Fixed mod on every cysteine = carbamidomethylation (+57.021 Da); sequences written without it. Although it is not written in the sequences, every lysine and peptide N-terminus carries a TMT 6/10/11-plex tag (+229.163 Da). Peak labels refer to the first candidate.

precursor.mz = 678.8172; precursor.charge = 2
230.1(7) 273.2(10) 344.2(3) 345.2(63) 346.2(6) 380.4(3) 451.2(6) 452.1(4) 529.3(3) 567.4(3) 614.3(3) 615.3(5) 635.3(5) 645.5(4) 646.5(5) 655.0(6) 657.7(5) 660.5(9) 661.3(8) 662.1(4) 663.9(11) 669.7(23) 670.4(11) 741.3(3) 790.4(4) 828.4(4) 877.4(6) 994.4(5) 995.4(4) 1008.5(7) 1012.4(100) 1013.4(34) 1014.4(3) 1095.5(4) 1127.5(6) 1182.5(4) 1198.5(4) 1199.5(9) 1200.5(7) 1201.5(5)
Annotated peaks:
345.2: b1
529.3: b3
567.4: y5
669.7: p-H2O 2+
741.3: y7
790.4: b6
828.4: y8
877.4: b7
994.4: y10-H2O
1008.5: b8
1012.4: y10
1013.4: y10 isotope
1095.5: b9
1182.5: b10
Peptide candidates:
#1 DPSSSSSMSSR	secure, 99%
Elemental formula: C49[13C]4H90N15[15N]O23S
Matched intensity: 63%
Backbone bonds with an ion: 8 of 10
Protein: Roundabout homolog 1 (ROBO1, Q9Y6N7)
Location: 1600-1610
Species: Homo sapiens
Order taken from the database: P2-S3

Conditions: Sample from Homo sapiens. Digest: trypsin. Acquired on Orbitrap Fusion with CID. Fragment tolerance: 0.5 m/z.